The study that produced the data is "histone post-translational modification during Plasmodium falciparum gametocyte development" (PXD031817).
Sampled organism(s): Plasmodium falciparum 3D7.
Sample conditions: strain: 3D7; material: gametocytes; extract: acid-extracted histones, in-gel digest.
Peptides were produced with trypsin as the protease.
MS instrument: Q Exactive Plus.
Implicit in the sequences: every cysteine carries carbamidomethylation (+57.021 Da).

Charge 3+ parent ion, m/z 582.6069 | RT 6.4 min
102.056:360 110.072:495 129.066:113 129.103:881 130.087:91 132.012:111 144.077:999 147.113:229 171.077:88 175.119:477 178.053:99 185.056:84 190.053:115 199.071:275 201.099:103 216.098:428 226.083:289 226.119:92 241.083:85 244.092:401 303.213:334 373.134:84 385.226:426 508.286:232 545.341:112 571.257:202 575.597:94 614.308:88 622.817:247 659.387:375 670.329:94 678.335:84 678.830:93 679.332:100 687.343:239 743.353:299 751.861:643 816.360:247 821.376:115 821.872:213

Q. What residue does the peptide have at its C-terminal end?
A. Arginine (R).

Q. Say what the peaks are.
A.
175.119: y1
303.213: y2
545.341: y4
659.387: y5
508.286: y8++
622.817: y10++
687.343: y11++
751.861: y12++
244.092: b2
373.134: b3
614.308: y10-NH3++
678.335: y11-H2O++
678.830: y11-NH3++
743.353: y12-NH3++
226.083: b2-H2O
216.098: a2
102.056: E immonium
679.332: y11-NH3++ 13C

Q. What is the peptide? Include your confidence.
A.
1) NEEENDNNKNIEKR (99%)